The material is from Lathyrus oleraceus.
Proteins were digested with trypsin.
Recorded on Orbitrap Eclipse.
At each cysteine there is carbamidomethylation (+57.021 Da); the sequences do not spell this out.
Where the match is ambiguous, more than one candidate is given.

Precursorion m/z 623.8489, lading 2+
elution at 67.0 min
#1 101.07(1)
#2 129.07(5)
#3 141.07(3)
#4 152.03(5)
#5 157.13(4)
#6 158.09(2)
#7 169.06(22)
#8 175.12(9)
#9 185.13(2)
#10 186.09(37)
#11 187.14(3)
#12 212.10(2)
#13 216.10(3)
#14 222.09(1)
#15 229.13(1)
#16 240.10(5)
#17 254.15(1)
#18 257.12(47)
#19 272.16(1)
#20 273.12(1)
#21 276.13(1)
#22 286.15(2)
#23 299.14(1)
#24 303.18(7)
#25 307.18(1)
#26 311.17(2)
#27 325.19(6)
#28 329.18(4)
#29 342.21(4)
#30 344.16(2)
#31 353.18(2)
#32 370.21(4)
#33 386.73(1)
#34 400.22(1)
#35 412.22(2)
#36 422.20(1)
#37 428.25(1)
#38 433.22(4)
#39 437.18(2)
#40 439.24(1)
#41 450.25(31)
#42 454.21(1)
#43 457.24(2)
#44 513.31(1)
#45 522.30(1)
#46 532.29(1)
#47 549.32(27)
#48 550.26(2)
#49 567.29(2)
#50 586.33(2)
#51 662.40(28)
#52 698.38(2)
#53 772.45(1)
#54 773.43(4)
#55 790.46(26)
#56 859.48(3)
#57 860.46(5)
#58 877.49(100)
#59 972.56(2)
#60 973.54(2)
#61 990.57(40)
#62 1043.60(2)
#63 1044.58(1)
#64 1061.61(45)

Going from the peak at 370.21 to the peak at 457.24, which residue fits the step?
Spacing 87.03 -> serine (S), residue mass 87.03.

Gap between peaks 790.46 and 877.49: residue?
The spacing of 87.03 matches serine (S), whose residue mass is 87.03.

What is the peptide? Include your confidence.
{"GQALSQLVFQR": 0.99}

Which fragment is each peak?
m/z 101.07: imm. Q
m/z 157.13: int(AL-CO)
m/z 158.09: a2
m/z 169.06: b2-NH3
m/z 175.12: y1
m/z 185.13: int(AL)
m/z 186.09: b2
m/z 216.10: int(SQ)
m/z 229.13: a3
m/z 240.10: b3-NH3
m/z 254.15: int(ALS-H2O)
m/z 257.12: b3
m/z 272.16: int(ALS)
m/z 276.13: int(FQ)
m/z 286.15: y2-NH3
m/z 303.18: y2
m/z 311.17: int(LSQ-H2O)
m/z 329.18: int(LSQ)
m/z 342.21: a4
m/z 353.18: b4-NH3
m/z 370.21: b4
m/z 400.22: int(QALS)
m/z 428.25: int(SQLV)
m/z 433.22: y3-NH3
m/z 450.25: y3
m/z 457.24: b5
m/z 522.30: y9-H2O 2+
m/z 532.29: y4-NH3
m/z 549.32: y4
m/z 567.29: b6-H2O
m/z 586.33: y10-H2O 2+
m/z 662.40: y5
m/z 698.38: b7
m/z 773.43: y6-NH3
m/z 790.46: y6
m/z 859.48: y7-H2O
m/z 860.46: y7-NH3
m/z 877.49: y7
m/z 972.56: y8-H2O
m/z 973.54: y8-NH3
m/z 990.57: y8
m/z 1043.60: y9-H2O
m/z 1044.58: y9-NH3
m/z 1061.61: y9

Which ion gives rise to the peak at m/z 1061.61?
For m/z 1061.61, the assignment is y9: the last 9 residues (ALSQLVFQR), charge 1+.

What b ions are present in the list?
b2, b3, b4, b5 and b7.

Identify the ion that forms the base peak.
m/z: 877.49 | Ion: y7 | Description: the last 7 residues (SQLVFQR), charge 1+